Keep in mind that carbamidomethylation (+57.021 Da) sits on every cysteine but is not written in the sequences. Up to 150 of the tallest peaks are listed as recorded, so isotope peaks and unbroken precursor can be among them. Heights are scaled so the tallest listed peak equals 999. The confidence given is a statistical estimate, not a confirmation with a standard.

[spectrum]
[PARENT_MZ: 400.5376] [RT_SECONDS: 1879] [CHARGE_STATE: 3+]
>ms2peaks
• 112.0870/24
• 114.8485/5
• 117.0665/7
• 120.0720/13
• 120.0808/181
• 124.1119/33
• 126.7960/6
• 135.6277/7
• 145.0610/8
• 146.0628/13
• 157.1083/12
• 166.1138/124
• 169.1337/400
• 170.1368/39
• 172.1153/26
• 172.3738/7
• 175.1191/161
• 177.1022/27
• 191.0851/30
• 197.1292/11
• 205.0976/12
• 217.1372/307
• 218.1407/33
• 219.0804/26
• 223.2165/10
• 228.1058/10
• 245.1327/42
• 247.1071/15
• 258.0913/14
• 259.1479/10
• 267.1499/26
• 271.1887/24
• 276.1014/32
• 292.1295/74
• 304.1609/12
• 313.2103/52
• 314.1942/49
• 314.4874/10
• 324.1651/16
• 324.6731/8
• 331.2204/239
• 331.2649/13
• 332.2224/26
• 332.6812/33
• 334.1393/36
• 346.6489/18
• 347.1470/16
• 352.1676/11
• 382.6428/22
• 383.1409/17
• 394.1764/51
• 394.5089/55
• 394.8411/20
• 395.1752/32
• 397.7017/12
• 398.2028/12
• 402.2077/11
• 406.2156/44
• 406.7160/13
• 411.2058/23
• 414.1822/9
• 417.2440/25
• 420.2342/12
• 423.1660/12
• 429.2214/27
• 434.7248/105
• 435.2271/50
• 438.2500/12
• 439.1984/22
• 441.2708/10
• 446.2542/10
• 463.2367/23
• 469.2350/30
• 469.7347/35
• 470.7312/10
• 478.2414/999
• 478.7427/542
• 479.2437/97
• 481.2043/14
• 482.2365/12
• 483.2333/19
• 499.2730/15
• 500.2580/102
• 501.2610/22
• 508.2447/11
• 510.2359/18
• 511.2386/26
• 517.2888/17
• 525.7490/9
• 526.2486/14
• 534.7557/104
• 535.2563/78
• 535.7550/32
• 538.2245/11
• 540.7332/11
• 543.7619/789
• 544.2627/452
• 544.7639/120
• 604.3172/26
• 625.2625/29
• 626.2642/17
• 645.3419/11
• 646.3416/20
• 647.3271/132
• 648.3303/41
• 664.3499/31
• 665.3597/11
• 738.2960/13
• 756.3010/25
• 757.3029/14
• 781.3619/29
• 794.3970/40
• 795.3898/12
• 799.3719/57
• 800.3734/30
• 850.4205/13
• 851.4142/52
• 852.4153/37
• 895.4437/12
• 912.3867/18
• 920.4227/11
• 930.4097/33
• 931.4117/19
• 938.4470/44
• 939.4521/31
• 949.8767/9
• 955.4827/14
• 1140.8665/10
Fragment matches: y1 +R at 175.12, y2 +R at 331.22, y2^2 at 166.11, y4 +AD at 517.29, y4^2 at 259.15, y5 +F at 664.35, y5^2 at 332.68, y6^2 +F at 406.22, y7^2 +G at 434.72, y8 +S at 955.48, y8^2 at 478.24, y9^2 +M at 543.76, b2 +IM at 245.13, y1-H2O at 157.11, y2-H2O at 313.21, y2-NH3 at 314.19, y3-NH3 at 429.22, y4-H2O at 499.27, y4-NH3 at 500.26, y5-H2O at 646.34, y5-NH3 at 647.33, y5-NH3^2 at 324.17, y6-NH3 at 794.40, y6-NH3^2 at 397.70, y7-NH3 at 851.41, y8-NH3 at 938.45, y8-H2O^2 at 469.24, y8-NH3^2 at 469.73, y9-H2O^2 at 534.76, a2 at 217.14, SG-CO internal at 117.07, SG internal at 145.06, GF-CO internal at 177.10, MS-CO internal at 191.09, GF internal at 205.10, MS internal at 219.08, MSG-H2O internal at 258.09, MSG internal at 276.10, SGF internal at 292.13, FAD internal at 334.14, GFF internal at 352.17, SGFF internal at 439.20, Imm-R-NH3 at 112.09, Imm-F at 120.08, a2 13C at 218.14, y2 13C at 332.22, y6-NH3^2 13C at 398.20, y6^2 13C at 406.72, y7^2 13C at 435.23, y8^2 13C at 478.74, y8^2 13C2 at 479.24, y4-NH3 13C at 501.26, y9-H2O^2 13C at 535.26, y9-H2O^2 13C2 at 535.76, y9^2 13C at 544.26, y9^2 13C2 at 544.76, y5-NH3 13C at 648.33, y7-NH3 13C at 852.42, y8-NH3 13C at 939.45
Peptide call: IMSGFFADRR 0.99
Formula: C53H82N16O14S
Calculated mass: 1198.5917 Da
Error: -0.6 ppm
Intensity explained: 78%
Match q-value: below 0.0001
Protein: Major facilitator superfamily protein (FEAC_21480, A0A0D8FUX4)
Location: 285-294
Species: Ferrimicrobium acidiphilum
Order taken from the database: A7-D8

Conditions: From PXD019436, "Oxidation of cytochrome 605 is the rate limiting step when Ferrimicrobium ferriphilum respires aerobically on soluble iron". Biological source: Ferrimicrobium acidiphilum DSM 19497. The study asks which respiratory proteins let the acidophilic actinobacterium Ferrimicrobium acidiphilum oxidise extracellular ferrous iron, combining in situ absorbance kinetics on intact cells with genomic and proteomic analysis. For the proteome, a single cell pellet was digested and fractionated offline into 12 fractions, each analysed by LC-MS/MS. Conditions of this sample: strain: DSM 19497; material: cells. The digestion used trypsin. MS/MS on Orbitrap Fusion, fragmentation by HCD.